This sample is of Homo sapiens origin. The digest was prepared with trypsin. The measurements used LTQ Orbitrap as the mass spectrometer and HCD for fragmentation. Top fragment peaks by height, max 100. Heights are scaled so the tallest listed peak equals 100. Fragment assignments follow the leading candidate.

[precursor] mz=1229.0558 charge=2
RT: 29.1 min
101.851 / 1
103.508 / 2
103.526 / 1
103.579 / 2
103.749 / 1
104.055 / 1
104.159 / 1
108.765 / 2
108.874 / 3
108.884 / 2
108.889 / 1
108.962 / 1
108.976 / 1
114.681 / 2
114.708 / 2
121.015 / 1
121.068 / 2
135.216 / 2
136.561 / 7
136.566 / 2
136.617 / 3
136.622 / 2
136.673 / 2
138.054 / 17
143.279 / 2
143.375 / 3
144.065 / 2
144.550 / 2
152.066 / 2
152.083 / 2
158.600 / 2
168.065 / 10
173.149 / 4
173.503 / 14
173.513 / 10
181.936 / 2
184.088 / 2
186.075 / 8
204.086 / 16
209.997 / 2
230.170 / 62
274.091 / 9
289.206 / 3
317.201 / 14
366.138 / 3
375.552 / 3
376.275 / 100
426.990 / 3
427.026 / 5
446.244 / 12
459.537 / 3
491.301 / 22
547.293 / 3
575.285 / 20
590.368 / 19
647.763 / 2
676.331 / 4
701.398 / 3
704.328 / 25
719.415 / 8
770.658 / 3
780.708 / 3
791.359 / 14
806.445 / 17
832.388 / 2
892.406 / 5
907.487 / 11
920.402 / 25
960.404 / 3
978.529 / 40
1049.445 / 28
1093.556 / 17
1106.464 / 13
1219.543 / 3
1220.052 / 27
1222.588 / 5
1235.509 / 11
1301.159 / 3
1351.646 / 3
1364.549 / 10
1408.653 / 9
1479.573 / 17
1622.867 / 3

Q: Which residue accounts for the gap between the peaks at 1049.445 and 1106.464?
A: The gap comes to 57.019. The residue that fits is glycine (G), residue mass 57.021.

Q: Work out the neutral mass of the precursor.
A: 2456.097 Da [(m/z − 1.00728) × 2].

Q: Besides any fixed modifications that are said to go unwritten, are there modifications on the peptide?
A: Yes, it has a TMT 6/10/11-plex tag on the N-terminus, deamidation on Q2 and a TMT 6/10/11-plex tag on K18.

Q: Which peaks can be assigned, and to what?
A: {"376.275": "y1", "491.301": "y2", "590.368": "y3", "719.415": "y4", "806.445": "y5", "907.487": "y6", "978.529": "y7", "1093.556": "y8", "1222.588": "y9", "1351.646": "y10", "1408.653": "y11", "317.201": "b1", "446.244": "b2", "575.285": "b3", "704.328": "b4", "791.359": "b5", "920.402": "b6", "1049.445": "b7", "1106.464": "b8", "1235.509": "b9", "1364.549": "b10", "1479.573": "b11", "701.398": "y4-H2O", "289.206": "a1", "547.293": "a3", "676.331": "a4", "892.406": "a6", "1220.052": "prec-H2O^2", "230.170": "cleaved tag"}

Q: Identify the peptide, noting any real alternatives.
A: [+229.1629]-SQ[+0.9840]EESEEGEEDATSEVDK[+229.1629]
Conf.: 0.99
Other contenders: none

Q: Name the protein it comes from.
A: Secretogranin-1 (CHGB, P05060), residues 259 to 276.

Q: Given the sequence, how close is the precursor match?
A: We calculate m/z 1229.0557, so the error is +0.1 ppm.

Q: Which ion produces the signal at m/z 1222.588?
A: Assignment for m/z 1222.588: y9, i.e. the last 9 residues (EDATSEVDK), charge 1+.